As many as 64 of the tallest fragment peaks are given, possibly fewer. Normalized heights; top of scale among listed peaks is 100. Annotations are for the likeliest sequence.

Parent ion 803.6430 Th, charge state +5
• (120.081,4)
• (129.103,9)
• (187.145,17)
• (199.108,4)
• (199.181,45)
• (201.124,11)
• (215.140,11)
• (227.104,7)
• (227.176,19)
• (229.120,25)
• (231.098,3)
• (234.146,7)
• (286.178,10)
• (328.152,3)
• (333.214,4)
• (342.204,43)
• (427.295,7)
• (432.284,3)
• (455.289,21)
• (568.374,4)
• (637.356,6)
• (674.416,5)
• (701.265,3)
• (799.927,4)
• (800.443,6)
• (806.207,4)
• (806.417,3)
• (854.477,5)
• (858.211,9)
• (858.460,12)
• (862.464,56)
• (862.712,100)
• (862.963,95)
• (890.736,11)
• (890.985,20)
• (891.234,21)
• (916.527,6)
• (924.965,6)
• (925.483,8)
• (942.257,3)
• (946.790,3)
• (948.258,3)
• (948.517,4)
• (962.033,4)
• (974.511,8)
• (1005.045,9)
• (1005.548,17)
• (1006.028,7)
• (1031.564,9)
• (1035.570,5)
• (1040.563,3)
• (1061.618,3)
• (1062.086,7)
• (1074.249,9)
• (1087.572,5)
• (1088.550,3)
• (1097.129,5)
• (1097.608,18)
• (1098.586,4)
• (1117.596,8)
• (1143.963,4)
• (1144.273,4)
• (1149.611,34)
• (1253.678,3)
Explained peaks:
- 234.15: y2 +SK
- 333.21: y3 +V
- 432.28: y4 +V
- 674.42: y6 +LE
- 1031.56: y9 +DEI
- 637.36: y11^2 +NK
- 1040.56: y26^3
- 1074.25: y27^3 +T
- 1149.61: y29^3 +PE
- 227.18: b2 +II
- 342.20: b3 +D
- 455.29: b4 +L
- 568.37: b5 +L
- 129.10: y1-H2O
- 199.18: a2
- 427.30: a4
- 286.18: internal VVS
- 328.15: internal PET
- 701.27: internal PETEED
- 120.08: immonium F
Potential peptides:
1) IIDLLPETEEDLKIIFYRVDVPENKDEILEVVSK	90%
Mods: none
Chemical formula: C183H297N41O59
Share of listed intensity explained: 30%
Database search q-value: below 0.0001
Protein match: DNA-directed RNA polymerase subunit Rpo4 (rpoF, Q6M126)
Protein positions: 72-105
Protein's organism: Methanococcus maripaludis
Observed mass: 4013.179 Da

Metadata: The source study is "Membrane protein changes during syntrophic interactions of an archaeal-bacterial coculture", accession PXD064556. The study covers Nitratidesulfovibrio vulgaris str. Hildenborough and Methanococcus maripaludis S2. Sample details: material: whole cells; medium: CCMA medium, anaerobic, 37 °C; time: stationary phase. The protease used was trypsin. Acquired on Orbitrap Exploris 480 with HCD.